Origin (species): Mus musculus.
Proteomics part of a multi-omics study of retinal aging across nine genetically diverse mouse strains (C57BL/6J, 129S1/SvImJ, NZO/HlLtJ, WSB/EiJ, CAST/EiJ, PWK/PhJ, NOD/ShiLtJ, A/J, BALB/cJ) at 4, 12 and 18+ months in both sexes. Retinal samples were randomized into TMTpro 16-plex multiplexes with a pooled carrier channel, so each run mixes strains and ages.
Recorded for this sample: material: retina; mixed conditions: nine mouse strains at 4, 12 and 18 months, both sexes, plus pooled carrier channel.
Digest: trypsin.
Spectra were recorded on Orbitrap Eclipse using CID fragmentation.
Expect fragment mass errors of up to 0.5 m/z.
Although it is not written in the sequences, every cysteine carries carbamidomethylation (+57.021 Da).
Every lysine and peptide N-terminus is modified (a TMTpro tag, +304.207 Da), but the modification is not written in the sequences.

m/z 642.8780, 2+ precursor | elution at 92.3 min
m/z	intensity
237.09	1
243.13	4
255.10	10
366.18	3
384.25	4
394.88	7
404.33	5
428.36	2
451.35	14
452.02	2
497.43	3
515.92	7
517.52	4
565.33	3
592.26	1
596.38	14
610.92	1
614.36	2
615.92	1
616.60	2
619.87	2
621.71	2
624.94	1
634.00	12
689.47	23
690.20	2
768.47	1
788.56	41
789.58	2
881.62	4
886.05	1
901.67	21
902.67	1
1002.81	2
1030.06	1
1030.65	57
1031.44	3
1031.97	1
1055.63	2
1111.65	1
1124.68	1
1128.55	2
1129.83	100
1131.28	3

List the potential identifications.
VLGDVIEVH (confidence 0.99)

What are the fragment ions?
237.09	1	none
243.13	4	none
255.10	10	y2
366.18	3	y3-18
384.25	4	y3
394.88	7	none
404.33	5	b1
428.36	2	none
451.35	14	none
452.02	2	none
497.43	3	y4
515.92	7	none
517.52	4	b2
565.33	3	none
592.26	1	none
596.38	14	y5
610.92	1	none
614.36	2	none
615.92	1	none
616.60	2	none
619.87	2	none
621.71	2	none
624.94	1	none
634.00	12	p-18^2+
689.47	23	b4
690.20	2	none
768.47	1	none
788.56	41	b5
789.58	2	b5 iso1
881.62	4	y8
886.05	1	none
901.67	21	b6
902.67	1	b6 iso1
1002.81	2	none
1030.06	1	none
1030.65	57	b7
1031.44	3	none
1031.97	1	none
1055.63	2	none
1111.65	1	none
1124.68	1	none
1128.55	2	none
1129.83	100	b8
1131.28	3	none

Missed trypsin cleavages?
Zero.

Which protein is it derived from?
Alpha-crystallin B chain (Cryab, P23927), residues 93 to 101.

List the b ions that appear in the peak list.
b1, b2, b4, b5, b6, b7 and b8.

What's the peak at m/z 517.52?
The m/z 517.52 peak is b2, meaning the first 2 residues (VL), charge 1+.